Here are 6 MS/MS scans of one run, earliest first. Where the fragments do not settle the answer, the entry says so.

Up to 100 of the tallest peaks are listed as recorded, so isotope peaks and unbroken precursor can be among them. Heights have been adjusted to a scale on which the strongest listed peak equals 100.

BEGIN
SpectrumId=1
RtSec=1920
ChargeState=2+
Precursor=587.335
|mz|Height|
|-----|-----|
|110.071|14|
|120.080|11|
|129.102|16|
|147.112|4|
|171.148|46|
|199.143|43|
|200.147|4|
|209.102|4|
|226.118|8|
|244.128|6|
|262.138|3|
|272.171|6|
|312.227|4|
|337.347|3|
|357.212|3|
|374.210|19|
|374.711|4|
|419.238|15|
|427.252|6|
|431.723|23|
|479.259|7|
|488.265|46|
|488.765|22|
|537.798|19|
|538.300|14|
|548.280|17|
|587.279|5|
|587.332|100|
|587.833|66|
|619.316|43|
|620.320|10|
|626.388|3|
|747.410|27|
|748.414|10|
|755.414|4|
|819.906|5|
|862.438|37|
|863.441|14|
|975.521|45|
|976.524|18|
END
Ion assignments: [(272.17, "y2"), (419.24, "y3"), (548.28, "y4"), (619.32, "y5"), (747.41, "y6"), (374.21, "y6(2+)"), (862.44, "y7"), (431.72, "y7(2+)"), (975.52, "y8"), (488.27, "y8(2+)"), (537.80, "y9(2+)"), (199.14, "b2"), (312.23, "b3"), (427.25, "b4"), (626.39, "b6"), (479.26, "y8-H2O(2+)"), (171.15, "a2"), (587.33, "p(2+)"), (244.13, "int(DK)"), (357.21, "int(LDK)"), (120.08, "Imm-F"), (200.15, "b2+i"), (374.71, "y6(2+)+i"), (488.77, "y8(2+)+i"), (538.30, "y9(2+)+i"), (587.83, "p(2+)+i"), (620.32, "y5+i"), (748.41, "y6+i"), (863.44, "y7+i"), (976.52, "y8+i")]
Peptide: VVLDKAEFPR
Estimated probability: 99%
Chemical formula: C54H88N14O15 | Calculated mass: 1172.6554 Da | Intensity explained: 91% | Taxon: Mycolicibacterium smegmatis

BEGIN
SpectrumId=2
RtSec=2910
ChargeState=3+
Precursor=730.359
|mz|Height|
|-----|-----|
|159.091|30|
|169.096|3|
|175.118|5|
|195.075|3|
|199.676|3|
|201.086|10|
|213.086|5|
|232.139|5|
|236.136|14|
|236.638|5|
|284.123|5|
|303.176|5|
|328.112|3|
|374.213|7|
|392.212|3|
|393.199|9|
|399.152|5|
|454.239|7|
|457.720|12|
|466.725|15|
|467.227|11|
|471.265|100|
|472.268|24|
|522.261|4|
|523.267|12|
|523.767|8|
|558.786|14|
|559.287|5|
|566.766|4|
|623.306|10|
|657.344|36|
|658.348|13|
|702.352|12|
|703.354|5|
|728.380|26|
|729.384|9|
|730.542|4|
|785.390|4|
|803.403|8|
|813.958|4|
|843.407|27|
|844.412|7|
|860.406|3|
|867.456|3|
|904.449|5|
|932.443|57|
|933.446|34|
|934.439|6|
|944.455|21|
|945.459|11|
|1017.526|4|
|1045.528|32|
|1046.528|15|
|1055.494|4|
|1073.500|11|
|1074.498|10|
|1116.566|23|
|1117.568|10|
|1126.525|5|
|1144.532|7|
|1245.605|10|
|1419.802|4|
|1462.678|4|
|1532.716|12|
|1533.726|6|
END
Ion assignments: [(175.12, "y1"), (232.14, "y2"), (303.18, "y3"), (374.21, "y4"), (471.27, "y5"), (236.14, "y5(2+)"), (657.34, "y6"), (728.38, "y7"), (843.41, "y8"), (944.46, "y9"), (1073.50, "y10"), (1144.53, "y11"), (702.35, "b6"), (803.40, "b7"), (932.44, "b8"), (466.73, "b8(2+)"), (1045.53, "b9"), (523.27, "b9(2+)"), (1116.57, "b10"), (558.79, "b10(2+)"), (1245.61, "b11"), (623.31, "b11(2+)"), (1532.72, "b14"), (454.24, "y5-NH3"), (1055.49, "y10-H2O"), (1126.53, "y11-H2O"), (522.26, "b5-NH3"), (785.39, "b7-H2O"), (393.20, "b7-H2O(2+)"), (457.72, "b8-H2O(2+)"), (904.45, "a8"), (1017.53, "a9"), (169.10, "int(PA)"), (201.09, "int(AE)"), (159.09, "Imm-W"), (236.64, "y5(2+)+i"), (467.23, "b8(2+)+i"), (472.27, "y5+i"), (523.77, "b9(2+)+i"), (559.29, "b10(2+)+i"), (658.35, "y6+i"), (703.35, "b6+i"), (729.38, "y7+i"), (844.41, "y8+i"), (933.45, "b8+i"), (945.46, "y9+i"), (1046.53, "b9+i"), (1074.50, "y10+i"), (1117.57, "b10+i"), (1533.73, "b14+i")]
Peptide: (+26.02)-LRDAGYTELAETDAWPAAGR
Estimated probability: 75%
Other contenders: something else - 25%

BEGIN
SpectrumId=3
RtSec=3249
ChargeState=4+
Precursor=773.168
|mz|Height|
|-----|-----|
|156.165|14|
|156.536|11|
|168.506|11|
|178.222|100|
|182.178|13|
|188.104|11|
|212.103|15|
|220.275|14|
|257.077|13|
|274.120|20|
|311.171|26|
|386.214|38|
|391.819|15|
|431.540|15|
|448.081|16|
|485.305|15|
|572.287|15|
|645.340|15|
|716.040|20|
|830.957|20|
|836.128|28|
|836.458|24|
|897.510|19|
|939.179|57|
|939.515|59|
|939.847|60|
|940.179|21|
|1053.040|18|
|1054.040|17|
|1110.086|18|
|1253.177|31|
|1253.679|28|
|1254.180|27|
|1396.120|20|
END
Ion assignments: [(386.21, "y4"), (897.51, "y9"), (830.96, "y17(2+)"), (1253.18, "y25(2+)"), (939.18, "y28(3+)"), (274.12, "b2"), (212.10, "int(PGG)"), (311.17, "int(PNV)"), (939.52, "y28(3+)+i"), (939.85, "y28(3+)+2i"), (940.18, "y28(3+)+3i"), (1253.68, "y25(2+)+i"), (1254.18, "y25(2+)+2i")]
Peptide: LC(+57.02)PNVPAQHAIQVALGGHQSIDALVLPGGR selected as M+1
Estimated probability: 60%
Other contenders: something else - 40%

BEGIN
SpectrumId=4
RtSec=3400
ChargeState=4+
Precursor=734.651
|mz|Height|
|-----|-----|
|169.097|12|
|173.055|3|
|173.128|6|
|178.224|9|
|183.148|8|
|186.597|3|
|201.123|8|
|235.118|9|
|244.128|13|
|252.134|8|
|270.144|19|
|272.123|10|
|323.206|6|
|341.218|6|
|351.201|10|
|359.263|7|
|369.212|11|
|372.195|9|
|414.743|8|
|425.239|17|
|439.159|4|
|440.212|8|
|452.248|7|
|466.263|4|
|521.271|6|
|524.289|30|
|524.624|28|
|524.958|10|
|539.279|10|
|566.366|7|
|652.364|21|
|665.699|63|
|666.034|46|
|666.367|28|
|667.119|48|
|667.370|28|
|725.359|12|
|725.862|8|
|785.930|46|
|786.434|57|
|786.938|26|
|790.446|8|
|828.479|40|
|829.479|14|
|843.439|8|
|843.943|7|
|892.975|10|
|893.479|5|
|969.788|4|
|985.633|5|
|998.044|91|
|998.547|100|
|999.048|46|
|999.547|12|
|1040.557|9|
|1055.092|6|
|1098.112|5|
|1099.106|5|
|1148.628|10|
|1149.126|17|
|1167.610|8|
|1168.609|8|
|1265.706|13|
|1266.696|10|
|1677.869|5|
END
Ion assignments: [(359.26, "y3"), (828.48, "y8"), (414.74, "y8(2+)"), (1040.56, "y10"), (1265.71, "y12"), (785.93, "y15(2+)"), (524.29, "y15(3+)"), (843.44, "y16(2+)"), (892.98, "y17(2+)"), (998.04, "y19(2+)"), (665.70, "y19(3+)"), (1098.11, "y21(2+)"), (1148.63, "y22(2+)"), (173.06, "b2"), (272.12, "b3"), (440.21, "b5"), (244.13, "a3"), (169.10, "int(PA)"), (173.13, "int(TV-CO)"), (201.12, "int(TV)"), (235.12, "int(PH)"), (252.13, "int(PAT-H2O)"), (270.14, "int(PAT)"), (323.21, "int(PKP)"), (369.21, "int(VPAT)"), (425.24, "int(PLVD)"), (524.62, "y15(3+)+i"), (524.96, "y15(3+)+2i"), (666.03, "y19(3+)+i"), (666.37, "y19(3+)+2i"), (786.43, "y15(2+)+i"), (786.94, "y15(2+)+2i"), (829.48, "y8+i"), (843.94, "y16(2+)+i"), (893.48, "y17(2+)+i"), (998.55, "y19(2+)+i"), (999.05, "y19(2+)+2i"), (999.55, "y19(2+)+3i"), (1149.13, "y22(2+)+i")]
Peptide: N(+0.98)GVPATVTSIPLVDPHAPKPDPSIGDLVK
Estimated probability: 85%
Other contenders: something else - 15%
Chemical formula: C132H215N33O42 | Calculated mass: 2934.5702 Da | Intensity explained: 77% | Taxon: Mycolicibacterium smegmatis

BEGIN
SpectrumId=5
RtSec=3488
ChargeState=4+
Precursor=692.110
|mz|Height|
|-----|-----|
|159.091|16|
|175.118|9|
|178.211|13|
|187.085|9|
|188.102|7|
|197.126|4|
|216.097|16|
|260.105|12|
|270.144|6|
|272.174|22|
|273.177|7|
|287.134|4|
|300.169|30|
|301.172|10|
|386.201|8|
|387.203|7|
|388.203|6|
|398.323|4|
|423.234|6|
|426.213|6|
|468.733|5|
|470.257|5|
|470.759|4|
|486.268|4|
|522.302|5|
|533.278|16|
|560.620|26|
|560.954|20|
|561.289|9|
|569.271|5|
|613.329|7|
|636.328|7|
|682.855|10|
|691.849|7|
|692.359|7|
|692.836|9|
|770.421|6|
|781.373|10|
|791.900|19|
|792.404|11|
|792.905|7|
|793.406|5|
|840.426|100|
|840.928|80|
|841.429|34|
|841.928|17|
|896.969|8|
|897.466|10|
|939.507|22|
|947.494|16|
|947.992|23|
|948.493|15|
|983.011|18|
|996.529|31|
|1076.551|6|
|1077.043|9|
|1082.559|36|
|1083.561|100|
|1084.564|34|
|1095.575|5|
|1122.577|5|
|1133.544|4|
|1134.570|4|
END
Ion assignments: [(175.12, "y1"), (636.33, "y10(2+)"), (791.90, "y13(2+)"), (840.43, "y14(2+)"), (560.62, "y14(3+)"), (896.97, "y15(2+)"), (947.49, "y16(2+)"), (983.01, "y17(2+)"), (216.10, "b2"), (287.13, "b3"), (386.20, "b4"), (188.10, "a2"), (159.09, "Imm-W"), (560.95, "y14(3+)+i"), (561.29, "y14(3+)+2i"), (792.40, "y13(2+)+i"), (792.91, "y13(2+)+2i"), (793.41, "y13(2+)+3i"), (840.93, "y14(2+)+i"), (841.43, "y14(2+)+2i"), (841.93, "y14(2+)+3i"), (897.47, "y15(2+)+i"), (947.99, "y16(2+)+i"), (948.49, "y16(2+)+2i")]
Peptide: NTAVLDWATLPPVDRMELLTTHDR selected as M+1
Estimated probability: 90%
Chemical formula: C121H194N34O38S | Calculated mass: 2763.4014 Da | Intensity explained: 49%

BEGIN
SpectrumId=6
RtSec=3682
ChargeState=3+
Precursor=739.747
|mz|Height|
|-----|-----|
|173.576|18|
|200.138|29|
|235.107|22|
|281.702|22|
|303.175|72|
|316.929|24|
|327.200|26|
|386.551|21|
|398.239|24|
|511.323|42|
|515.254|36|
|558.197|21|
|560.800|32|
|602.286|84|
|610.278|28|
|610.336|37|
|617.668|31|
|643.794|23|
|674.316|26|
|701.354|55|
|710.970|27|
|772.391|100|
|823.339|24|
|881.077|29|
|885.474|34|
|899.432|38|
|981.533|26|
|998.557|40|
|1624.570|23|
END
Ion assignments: [(303.18, "y2"), (515.25, "y4"), (602.29, "y5"), (701.35, "y6"), (772.39, "y7"), (885.47, "y8"), (998.56, "y9"), (511.32, "b5"), (981.53, "y9-NH3"), (398.24, "int(LANV)"), (610.28, "int(PTPENA)")]
Peptide: ILANVPTPENAVLLAVSPDQR
Estimated probability: 90%
Chemical formula: C98H165N27O31 | Calculated mass: 2216.2165 Da | Intensity explained: 53% | Taxon: Mycolicibacterium smegmatis

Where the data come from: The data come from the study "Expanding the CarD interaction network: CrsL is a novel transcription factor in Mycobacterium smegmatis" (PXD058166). Organism of origin: Mycolicibacterium smegmatis. Recorded for this sample: material: cells; genotype: ApeB-FLAG; treatment: anhydrotetracycline induction; dose: 10 ng/mL anhydrotetracycline; time: stationary phase (24 h); medium: Middlebrook 7H9 with 0.2% glycerol and 0.05% Tween 80; extract: anti-FLAG immunoprecipitation eluate. Digestion enzyme: trypsin. Fragmentation: HCD; instrument: Orbitrap Fusion Lumos.